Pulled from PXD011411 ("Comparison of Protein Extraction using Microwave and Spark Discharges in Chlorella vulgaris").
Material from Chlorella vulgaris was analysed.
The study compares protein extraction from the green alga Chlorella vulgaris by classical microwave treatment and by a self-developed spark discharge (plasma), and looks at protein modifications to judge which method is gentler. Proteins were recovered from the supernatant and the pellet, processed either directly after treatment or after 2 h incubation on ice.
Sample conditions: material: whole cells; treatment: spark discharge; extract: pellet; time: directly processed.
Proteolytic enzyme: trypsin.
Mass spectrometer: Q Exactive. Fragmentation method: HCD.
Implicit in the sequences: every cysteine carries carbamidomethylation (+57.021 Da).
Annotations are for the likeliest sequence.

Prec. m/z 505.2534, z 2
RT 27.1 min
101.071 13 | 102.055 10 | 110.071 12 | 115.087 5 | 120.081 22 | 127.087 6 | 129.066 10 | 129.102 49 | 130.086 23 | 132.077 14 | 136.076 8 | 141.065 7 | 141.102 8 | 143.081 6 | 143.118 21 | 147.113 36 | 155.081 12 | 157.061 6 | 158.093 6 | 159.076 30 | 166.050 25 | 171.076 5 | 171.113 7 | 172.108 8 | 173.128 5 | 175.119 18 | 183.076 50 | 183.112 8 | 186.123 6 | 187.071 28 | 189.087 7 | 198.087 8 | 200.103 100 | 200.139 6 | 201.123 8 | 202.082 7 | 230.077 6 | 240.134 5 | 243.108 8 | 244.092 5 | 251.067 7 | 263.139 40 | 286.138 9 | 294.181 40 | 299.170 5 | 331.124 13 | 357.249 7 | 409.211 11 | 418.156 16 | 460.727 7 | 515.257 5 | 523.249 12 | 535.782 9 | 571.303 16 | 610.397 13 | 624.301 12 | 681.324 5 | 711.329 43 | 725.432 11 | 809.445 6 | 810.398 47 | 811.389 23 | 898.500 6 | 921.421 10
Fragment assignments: 101.071 = immonium Q, 120.081 = immonium F, 129.102 = y1-H2O, 130.086 = y1-NH3, 147.113 = y1, 171.076 = int. ST-H2O, 172.108 = a2, 183.076 = b2-NH3, 189.087 = int. ST, 200.103 = b2, 202.082 = int. ND-CO, 230.077 = int. ND, 294.181 = y2, 299.170 = b3, 331.124 = int. TND, 409.211 = y3, 418.156 = int. STND, 460.727 = y8-H2O++, 523.249 = y4, 624.301 = y5, 711.329 = y6, 810.398 = y7
Rank 1: AQVSTNDFK
Probability correct: 0.99
Modified residues: none; Precursor mass error: +4.6 ppm; Backbone bonds with an ion: 7 of 8; From protein: Elongation factor P (D9Q98_003774, A0A9D4TRX2); Residues: 35-43; Precursor neutral mass: 1008.492 Da; Order not shown by the fragments: A1-Q2